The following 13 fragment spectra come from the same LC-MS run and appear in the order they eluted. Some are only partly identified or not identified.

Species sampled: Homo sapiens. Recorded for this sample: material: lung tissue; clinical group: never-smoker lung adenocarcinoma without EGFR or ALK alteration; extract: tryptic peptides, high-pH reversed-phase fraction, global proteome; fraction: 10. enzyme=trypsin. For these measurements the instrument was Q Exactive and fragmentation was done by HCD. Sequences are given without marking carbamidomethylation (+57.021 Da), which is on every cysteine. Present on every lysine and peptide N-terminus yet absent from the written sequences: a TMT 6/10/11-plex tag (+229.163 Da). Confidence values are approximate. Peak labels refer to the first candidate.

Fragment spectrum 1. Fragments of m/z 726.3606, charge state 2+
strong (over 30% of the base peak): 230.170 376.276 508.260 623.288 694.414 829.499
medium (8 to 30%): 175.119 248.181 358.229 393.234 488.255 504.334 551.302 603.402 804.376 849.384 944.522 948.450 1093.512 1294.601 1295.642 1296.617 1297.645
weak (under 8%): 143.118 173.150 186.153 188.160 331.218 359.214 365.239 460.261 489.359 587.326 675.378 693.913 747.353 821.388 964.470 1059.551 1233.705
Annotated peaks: 175.119 y1, 230.170 tag ion, 331.218 a1, 359.214 b1, 460.261 a2, 488.255 b2, 587.326 b3, 747.353 b4, 804.376 b5, 964.470 y8, 1093.512 y9
Sequences that fit:
1) EEVCGPTQFR (highly likely)
Explained intensity: 25%; From protein: Basement membrane-specific heparan sulfate proteoglycan core protein (HSPG2, P98160); Position in protein: 365-374

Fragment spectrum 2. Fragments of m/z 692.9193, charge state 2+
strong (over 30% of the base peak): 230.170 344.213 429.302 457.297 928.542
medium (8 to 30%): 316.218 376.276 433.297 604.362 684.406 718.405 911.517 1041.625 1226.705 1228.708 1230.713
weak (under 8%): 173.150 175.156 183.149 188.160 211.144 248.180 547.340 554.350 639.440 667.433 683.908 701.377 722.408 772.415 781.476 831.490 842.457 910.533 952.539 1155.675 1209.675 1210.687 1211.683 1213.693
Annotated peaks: 183.149 internal LP-CO, 211.144 internal LP, 230.170 tag ion, 316.218 a1, 344.213 b1, 376.276 y1, 429.302 a2, 433.297 y2, 457.297 b2, 547.340 y3, 554.350 b3, 604.362 y4, 639.440 a4, 667.433 b4, 683.908 precursor-H2O++, 684.406 precursor-NH3++, 701.377 y5-NH3, 718.405 y5, 781.476 b5, 831.490 y6, 911.517 y7-NH3, 928.542 y7, 952.539 b7, 1041.625 y8
Sequences that fit:
1) NLPINGNGK (almost certain)
Explained intensity: 84%; From protein: Glutathione S-transferase P (GSTP1, P09211); Position in protein: 201-209

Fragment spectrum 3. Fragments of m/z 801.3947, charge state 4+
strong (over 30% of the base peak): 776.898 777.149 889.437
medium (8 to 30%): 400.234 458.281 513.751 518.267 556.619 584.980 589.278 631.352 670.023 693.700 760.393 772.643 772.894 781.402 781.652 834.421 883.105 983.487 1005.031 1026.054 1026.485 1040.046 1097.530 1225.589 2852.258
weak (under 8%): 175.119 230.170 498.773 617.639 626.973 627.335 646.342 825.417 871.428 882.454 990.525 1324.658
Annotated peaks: 175.119 y1, 230.170 tag ion, 400.234 b5++, 458.281 b2, 498.773 b7-H3PO4++, 513.751 y8++, 518.267 y4, 589.278 b13+++, 626.973 b14+++, 631.352 y5, 760.393 y6, 776.898 precursor-H3PO4++++, 777.149 precursor-H3PO4++++ isotope, 834.421 b13-H3PO4++, 871.428 y7-H2O, 889.437 y7, 1040.046 b18-H3PO4++, 1097.530 y9, 1225.589 y11, 1324.658 y12
Sequences that fit:
1) LDNARQS(ph)AERNSNLVGAAHEELQQSR (highly likely)
2) LDNARQSAERNS(ph)NLVGAAHEELQQSR (less likely)
The peaks do not settle the modification site.
Explained intensity: 65%; From protein: Prelamin-A/C (LMNA, P02545); Position in protein: 271-296

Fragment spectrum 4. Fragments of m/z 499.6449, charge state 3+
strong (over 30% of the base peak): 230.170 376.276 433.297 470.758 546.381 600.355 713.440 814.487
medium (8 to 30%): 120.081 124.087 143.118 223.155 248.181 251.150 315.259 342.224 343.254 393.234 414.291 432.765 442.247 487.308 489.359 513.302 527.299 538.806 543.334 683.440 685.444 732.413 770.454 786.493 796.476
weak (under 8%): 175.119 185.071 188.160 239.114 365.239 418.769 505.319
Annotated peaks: 223.155 internal HL-CO, 230.170 tag ion, 239.114 internal TH, 251.150 internal HL, 315.259 a1, 342.224 y4++, 343.254 b1, 376.276 y1, 414.291 b2, 433.297 y2, 543.334 b3, 546.381 y3, 600.355 b4, 683.440 y4, 685.444 a5, 713.440 b5, 786.493 a6, 796.476 b6-H2O, 814.487 b6
Sequences that fit:
1) LAQ(deam)GLTHLGK (almost certain)
Explained intensity: 66%; From protein: 26S proteasome non-ATPase regulatory subunit 2 (PSMD2, Q13200); Position in protein: 764-773

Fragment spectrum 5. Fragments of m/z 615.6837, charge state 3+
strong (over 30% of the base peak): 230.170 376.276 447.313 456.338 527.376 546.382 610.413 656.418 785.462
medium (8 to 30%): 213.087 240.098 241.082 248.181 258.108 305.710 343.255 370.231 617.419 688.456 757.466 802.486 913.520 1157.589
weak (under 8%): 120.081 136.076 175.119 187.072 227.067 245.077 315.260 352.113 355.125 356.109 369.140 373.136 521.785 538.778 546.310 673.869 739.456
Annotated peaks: 187.072 internal DA, 227.067 internal ED-H2O, 230.170 tag ion, 240.098 internal EQ-H2O, 245.077 internal ED, 258.108 internal EQ, 315.260 a1, 343.255 b1, 355.125 internal QED-H2O, 373.136 internal QED, 376.276 y1, 447.313 y2, 456.338 b2, 521.785 y8-H2O++, 527.376 b3, 546.382 y3, 617.419 y4, 656.418 b4, 688.456 y5, 757.466 a5, 785.462 b5, 913.520 b6, 1157.589 b8
Sequences that fit:
1) LLAT(fo)EQEDAAVAK (highly likely)
Explained intensity: 76%; From protein: Ribosome-binding protein 1 (RRBP1, Q9P2E9); Position in protein: 708-720

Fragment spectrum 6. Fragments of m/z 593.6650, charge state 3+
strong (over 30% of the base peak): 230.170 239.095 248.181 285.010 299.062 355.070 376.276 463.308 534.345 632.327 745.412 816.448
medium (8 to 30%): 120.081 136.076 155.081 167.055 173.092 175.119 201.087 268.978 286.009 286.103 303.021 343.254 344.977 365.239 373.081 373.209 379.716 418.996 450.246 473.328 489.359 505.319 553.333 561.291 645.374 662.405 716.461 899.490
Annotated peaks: 175.119 y1, 373.209 y7++, 450.246 y9-H2O++, 632.327 y6, 745.412 y7, 816.448 y8, 899.490 y9-H2O
Sequences that fit:
1) GGRQTMTALGIDTAR as its M+2 isotope (about even)

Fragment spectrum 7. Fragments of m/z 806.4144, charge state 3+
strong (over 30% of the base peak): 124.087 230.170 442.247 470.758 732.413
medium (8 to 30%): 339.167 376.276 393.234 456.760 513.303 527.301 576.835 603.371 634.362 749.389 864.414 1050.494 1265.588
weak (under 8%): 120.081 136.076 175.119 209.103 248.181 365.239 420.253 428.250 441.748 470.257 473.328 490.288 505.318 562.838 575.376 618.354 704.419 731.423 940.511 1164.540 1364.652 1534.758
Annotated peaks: 136.076 Y immonium, 230.170 tag ion, 365.239 a1, 376.276 y1, 393.234 b1, 490.288 b2, 505.318 y2, 575.376 a3, 576.835 b8++, 603.371 b3, 618.354 b9-H2O++, 704.419 a4, 732.413 b4
Sequences that fit:
1) YPIEHGIITNWD(-h2o)DM(ox)EK (about even)
2) YPIEHGIITNWDD(-h2o)M(ox)EK (about even)
The peaks do not settle the modification site.

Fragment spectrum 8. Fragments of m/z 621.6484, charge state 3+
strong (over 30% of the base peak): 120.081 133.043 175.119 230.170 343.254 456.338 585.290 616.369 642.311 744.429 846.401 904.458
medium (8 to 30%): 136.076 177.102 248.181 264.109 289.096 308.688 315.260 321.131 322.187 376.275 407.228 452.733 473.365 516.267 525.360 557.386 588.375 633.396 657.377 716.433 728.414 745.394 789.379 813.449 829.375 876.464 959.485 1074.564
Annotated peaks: 120.081 F immonium, 133.043 C(cam) immonium, 175.119 y1, 230.170 tag ion, 264.109 internal S(-h2o)GH, 289.096 internal CQ, 315.260 a1, 321.131 internal GS(-h2o)GH, 322.187 y2, 343.254 b1, 456.338 b2, 516.267 y4, 585.290 y5, 588.375 a3, 616.369 b3, 642.311 y6, 716.433 a4, 744.429 b4, 789.379 y7, 829.375 y8-NH3, 846.401 y8, 876.464 a5, 904.458 b5, 959.485 y9, 1074.564 b7
Sequences that fit:
1) LLCQCLGFGS(-h2o)GHFR (highly likely)
Explained intensity: 78%; From protein: Fibronectin (FN1, P02751); Position in protein: 2322-2335

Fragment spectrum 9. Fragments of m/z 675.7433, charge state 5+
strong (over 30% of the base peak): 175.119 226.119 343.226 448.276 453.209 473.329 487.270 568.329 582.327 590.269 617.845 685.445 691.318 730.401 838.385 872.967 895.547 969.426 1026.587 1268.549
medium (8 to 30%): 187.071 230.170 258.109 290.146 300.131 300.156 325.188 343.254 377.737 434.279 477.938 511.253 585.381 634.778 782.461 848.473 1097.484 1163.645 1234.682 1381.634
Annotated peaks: 175.119 y1, 230.170 tag ion, 258.109 internal ADA, 290.146 y2, 300.131 internal GNQ, 300.156 internal DAI, 325.188 internal PQV, 343.254 b1, 453.209 y3, 511.253 internal PQVAD, 585.381 b3, 590.269 y4, 634.778 y10++, 691.318 y5, 782.461 b5-CH4SO, 838.385 y6, 895.547 b6-CH4SO, 969.426 y7, 1026.587 b7-CH4SO, 1097.484 y8, 1163.645 b8-CH4SO, 1234.682 b9-CH4SO, 1268.549 y10, 1381.634 y11
Sequences that fit:
1) LLEM(ox)NLMHAPQVADAILGNQMFTHYDR as its M+1 isotope (more likely than not)
2) LLEMNLM(ox)HAPQVADAILGNQMFTHYDR as its M+1 isotope (less likely)
The peaks do not settle the modification site.
From protein: Clathrin heavy chain 1 (CLTC, Q00610); Position in protein: 584-610

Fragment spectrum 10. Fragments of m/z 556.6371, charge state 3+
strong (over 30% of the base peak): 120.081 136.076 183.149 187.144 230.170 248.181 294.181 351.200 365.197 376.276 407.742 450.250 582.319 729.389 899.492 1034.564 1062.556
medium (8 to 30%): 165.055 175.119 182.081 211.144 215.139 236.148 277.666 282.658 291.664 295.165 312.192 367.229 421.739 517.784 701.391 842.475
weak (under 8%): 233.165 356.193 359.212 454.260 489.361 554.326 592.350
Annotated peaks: 120.081 F immonium, 136.076 Y immonium, 182.081 y1, 183.149 internal PI-CO, 187.144 internal IT-CO, 211.144 internal PI, 215.139 internal IT, 230.170 tag ion, 282.658 b3-H2O++, 291.664 b3++, 294.181 internal PIT-H2O, 295.165 y2, 312.192 internal PIT, 356.193 b4-H2O++, 365.197 b4++, 367.229 b1, 421.739 b5++, 450.250 b6++, 454.260 b2, 554.326 a3, 582.319 b3, 701.391 a4, 729.389 b4, 842.475 b5, 899.492 b6, 1034.564 a7, 1062.556 b7
Sequences that fit:
1) HSQFIGYPITLY (about even)
2) HSQFLGYPITLY (about even)
The sequence fits with Ile and with Leu.

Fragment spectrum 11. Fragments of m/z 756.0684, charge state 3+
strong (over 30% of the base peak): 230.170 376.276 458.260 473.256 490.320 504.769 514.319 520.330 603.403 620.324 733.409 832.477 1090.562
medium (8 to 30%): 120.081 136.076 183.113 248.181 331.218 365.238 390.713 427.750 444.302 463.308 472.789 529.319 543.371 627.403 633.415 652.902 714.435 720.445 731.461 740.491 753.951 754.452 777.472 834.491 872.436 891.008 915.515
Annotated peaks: 120.081 F immonium, 230.170 tag ion, 376.276 y1, 463.308 y2, 473.256 b3, 520.330 y3, 620.324 b4, 633.415 y4, 720.445 y5, 733.409 b5, 777.472 y6, 832.477 b6, 834.491 y7, 1090.562 b8
Sequences that fit:
1) GADFLVT(fo)EVENGGSLGSK (more likely than not)

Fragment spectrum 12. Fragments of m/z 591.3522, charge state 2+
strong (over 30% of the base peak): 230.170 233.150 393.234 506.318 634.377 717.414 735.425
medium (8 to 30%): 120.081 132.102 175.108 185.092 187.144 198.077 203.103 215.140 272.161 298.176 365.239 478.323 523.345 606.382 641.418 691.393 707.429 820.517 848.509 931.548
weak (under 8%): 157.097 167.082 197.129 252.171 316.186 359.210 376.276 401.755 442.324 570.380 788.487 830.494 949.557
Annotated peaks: 132.102 y1, 175.108 internal TT-CO, 185.092 internal TT-H2O, 203.103 internal TT, 215.140 y2-H2O, 230.170 tag ion, 233.150 y2, 316.186 y3-H2O, 365.239 a1, 393.234 b1, 478.323 a2, 506.318 b2, 606.382 a3, 634.377 b3, 707.429 a4, 717.414 b4-H2O, 735.425 b4, 820.517 a5, 830.494 b5-H2O, 848.509 b5, 931.548 b6-H2O, 949.557 b6
Sequences that fit:
1) YLQTLTTI (almost certain)
Explained intensity: 76%; From protein: Stomatin (STOM, P27105); Position in protein: 252-259

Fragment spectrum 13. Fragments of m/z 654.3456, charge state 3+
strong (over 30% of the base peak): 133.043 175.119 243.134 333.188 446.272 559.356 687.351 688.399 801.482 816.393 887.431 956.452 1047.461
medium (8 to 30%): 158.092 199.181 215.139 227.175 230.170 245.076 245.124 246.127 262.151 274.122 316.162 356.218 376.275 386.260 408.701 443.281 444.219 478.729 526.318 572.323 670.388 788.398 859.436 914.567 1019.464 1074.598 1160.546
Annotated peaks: 133.043 C(cam) immonium, 158.092 y1-NH3, 175.119 y1, 199.181 internal LI-CO, 215.139 internal IE-CO, 227.175 internal LI, 230.170 tag ion, 243.134 internal IE, 245.076 internal T(fo)D, 245.124 y2-NH3, 246.127 internal CL-CO, 262.151 y2, 274.122 internal CL, 316.162 y3-NH3, 333.188 y3, 356.218 internal LIE, 386.260 b2, 443.281 b3, 446.272 y4, 559.356 y5, 572.323 b4, 670.388 y6-H2O, 687.351 b5, 688.399 y6, 788.398 a6, 801.482 y7, 816.393 b6, 859.436 a7, 887.431 b7, 914.567 y8, 1019.464 a8, 1047.461 b8, 1074.598 y9, 1160.546 b9
Sequences that fit:
1) GVGT(fo)DEACLIEILASR (highly likely)
Explained intensity: 91%; From protein: Annexin A11 (ANXA11, P50995); Position in protein: 287-302